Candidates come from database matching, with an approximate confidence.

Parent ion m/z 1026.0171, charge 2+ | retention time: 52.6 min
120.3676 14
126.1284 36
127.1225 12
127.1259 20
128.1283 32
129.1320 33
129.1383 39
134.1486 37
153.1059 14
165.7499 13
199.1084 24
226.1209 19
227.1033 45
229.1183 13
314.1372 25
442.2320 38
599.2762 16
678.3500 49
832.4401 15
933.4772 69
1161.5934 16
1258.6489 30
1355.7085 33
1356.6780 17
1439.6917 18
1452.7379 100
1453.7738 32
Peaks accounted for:
- 199.1084: a2
- 227.1033: b2
- 229.1183: int. VE
- 314.1372: b3
- 599.2762: b6
- 678.3500: y12++
- 832.4401: y7
- 933.4772: y8
- 1161.5934: y10
- 1258.6489: y11
- 1355.7085: y12
- 1452.7379: y13
Best hit: PESGVEPPPLDTAWVEATR - 0.90
Mods: none; Molecular formula: C91H139N23O31; Mass error: +9.2 ppm; Bonds covered: 8 of 18; Protein match: COP9 signalosome complex subunit 1 (Gps1, Q99LD4); Position in protein: 97-115; Observed mass: 2050.020 Da; Termini: one end was not made by the enzyme

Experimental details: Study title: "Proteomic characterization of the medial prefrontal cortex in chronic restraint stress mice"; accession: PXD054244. The biological source of the sample is Mus musculus. The sample: material: medial prefrontal cortex. Peptides were generated by digestion with trypsin. The peptides were measured on Orbitrap Fusion Lumos.